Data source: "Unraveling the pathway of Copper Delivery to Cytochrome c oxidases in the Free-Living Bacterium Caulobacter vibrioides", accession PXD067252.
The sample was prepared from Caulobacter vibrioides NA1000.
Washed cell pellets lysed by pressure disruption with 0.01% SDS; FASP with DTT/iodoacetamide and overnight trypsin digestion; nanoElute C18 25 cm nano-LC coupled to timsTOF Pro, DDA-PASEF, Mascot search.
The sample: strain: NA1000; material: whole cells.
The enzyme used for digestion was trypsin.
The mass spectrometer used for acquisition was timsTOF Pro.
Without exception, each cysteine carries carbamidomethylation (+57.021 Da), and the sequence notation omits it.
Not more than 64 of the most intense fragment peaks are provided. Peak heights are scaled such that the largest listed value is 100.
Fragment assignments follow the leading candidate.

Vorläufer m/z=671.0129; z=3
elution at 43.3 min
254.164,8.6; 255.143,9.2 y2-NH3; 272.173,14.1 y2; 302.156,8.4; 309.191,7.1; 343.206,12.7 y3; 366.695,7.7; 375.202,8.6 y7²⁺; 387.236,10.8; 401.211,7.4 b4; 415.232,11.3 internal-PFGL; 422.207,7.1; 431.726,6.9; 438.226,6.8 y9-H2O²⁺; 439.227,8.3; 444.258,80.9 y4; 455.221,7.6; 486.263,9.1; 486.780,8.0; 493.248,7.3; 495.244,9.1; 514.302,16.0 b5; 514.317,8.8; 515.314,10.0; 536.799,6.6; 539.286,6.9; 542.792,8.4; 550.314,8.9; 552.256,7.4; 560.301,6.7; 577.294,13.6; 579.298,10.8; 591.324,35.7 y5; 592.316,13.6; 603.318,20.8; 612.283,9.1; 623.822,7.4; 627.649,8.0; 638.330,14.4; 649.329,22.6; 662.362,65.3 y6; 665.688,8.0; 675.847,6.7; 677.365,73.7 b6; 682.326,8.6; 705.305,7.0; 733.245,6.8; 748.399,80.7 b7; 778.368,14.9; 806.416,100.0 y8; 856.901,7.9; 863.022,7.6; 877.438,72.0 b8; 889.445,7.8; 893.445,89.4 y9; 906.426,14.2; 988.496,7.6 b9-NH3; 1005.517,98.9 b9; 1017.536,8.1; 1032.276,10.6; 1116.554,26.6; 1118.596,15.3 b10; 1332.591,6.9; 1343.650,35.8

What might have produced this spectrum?
VPFGLYAEQLSGSAFTAPR
Confidence in the match: confident, 98%
Other possibilities: none

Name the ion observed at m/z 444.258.
m/z 444.258 corresponds to y4, i.e. the last 4 residues (TAPR), charge 1+.

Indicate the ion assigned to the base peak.
m/z 806.416: y8, the last 8 residues (GSAFTAPR), charge 1+.

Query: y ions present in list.
y2, y3, y4, y5, y6, y7, y8 and y9.